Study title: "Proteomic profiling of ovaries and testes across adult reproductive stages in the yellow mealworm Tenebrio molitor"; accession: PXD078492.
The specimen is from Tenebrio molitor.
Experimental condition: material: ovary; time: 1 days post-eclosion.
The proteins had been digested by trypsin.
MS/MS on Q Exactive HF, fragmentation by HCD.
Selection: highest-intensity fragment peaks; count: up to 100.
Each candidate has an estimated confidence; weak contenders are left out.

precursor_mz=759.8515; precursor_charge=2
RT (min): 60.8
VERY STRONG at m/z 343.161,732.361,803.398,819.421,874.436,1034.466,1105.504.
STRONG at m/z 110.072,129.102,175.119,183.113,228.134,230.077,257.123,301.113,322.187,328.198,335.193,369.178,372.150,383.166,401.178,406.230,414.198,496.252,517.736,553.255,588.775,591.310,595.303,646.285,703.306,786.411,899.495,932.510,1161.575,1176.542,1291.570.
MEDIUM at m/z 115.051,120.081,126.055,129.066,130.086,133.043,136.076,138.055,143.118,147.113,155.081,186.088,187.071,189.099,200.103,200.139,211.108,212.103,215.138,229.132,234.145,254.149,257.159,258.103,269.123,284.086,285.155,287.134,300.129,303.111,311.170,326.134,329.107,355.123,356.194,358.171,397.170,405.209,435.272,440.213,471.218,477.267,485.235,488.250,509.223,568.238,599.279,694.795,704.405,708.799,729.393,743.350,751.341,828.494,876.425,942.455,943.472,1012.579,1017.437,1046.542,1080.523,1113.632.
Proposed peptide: LNDAAC(cam)AAHC(cam)LFR 99%
Mods: carbamidomethylation on C6 and carbamidomethylation on C10
Precursor error: +1.1 ppm
Share of listed intensity explained: 53%
Backbone bonds with an ion: 12 of 12
Order taken from the database: none
Peak identities: imm(H) (110.07) | imm(F) (120.08) | imm(C(cam)) (133.04) | y1 (175.12) | int(DA) (187.07) | a2 (200.14) | b2-NH3 (211.11) | b2 (228.13) | int(ND) (230.08) | int(NDA) (301.11) | int(AAC(cam)) (303.11) | y2 (322.19) | b3-NH3 (326.13) | b3 (343.16) | int(NDAA) (372.15) | b4-NH3 (397.17) | b4 (414.20) | y3 (435.27) | b5 (485.24) | y8-NH3²⁺ (509.22) | y8²⁺ (517.74) | y9²⁺ (553.26) | y10²⁺ (588.78) | y4 (595.30) | y11²⁺ (646.29) | y12-NH3²⁺ (694.80) | y12²⁺ (703.31) | y5 (732.36) | parent-NH3²⁺ (751.34) | y6 (803.40) | y7 (874.44) | y8-NH3 (1017.44) | y8 (1034.47) | y9 (1105.50) | y10 (1176.54) | y11 (1291.57)